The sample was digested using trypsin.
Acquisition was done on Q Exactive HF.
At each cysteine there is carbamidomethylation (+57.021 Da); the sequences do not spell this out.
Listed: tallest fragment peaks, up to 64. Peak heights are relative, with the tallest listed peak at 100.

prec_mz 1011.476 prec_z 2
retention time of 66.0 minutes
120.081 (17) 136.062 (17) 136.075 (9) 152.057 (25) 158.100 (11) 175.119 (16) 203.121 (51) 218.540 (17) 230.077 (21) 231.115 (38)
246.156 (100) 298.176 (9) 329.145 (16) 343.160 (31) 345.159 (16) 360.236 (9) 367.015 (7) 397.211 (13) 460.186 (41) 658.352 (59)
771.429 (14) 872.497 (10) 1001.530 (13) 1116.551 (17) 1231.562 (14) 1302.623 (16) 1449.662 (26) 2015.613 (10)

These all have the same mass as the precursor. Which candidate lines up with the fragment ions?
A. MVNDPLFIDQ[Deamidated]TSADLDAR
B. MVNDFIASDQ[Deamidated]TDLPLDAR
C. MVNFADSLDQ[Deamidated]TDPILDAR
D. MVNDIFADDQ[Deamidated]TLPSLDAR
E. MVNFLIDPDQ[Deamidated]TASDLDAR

Choose D, MVNDIFADDQ[Deamidated]TLPSLDAR. Totals of matched b and y ions: 5 for A, 7 for B, 4 for C, 13 for D and 4 for E.

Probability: 98%
Matched peaks: immonium F 120.081 | y1 175.119 | a2 203.121 | internal-ND 230.077 | b2 231.115 | y2 246.156 | internal-LPS 298.176 | internal-VND 329.145 | internal-NDI 343.160 | b3 345.159 | b4 460.186 | y6 658.352 | y7 771.429 | y8 872.497 | y9 1001.530 | y10 1116.551 | y11 1231.562 | y12 1302.623 | y13 1449.662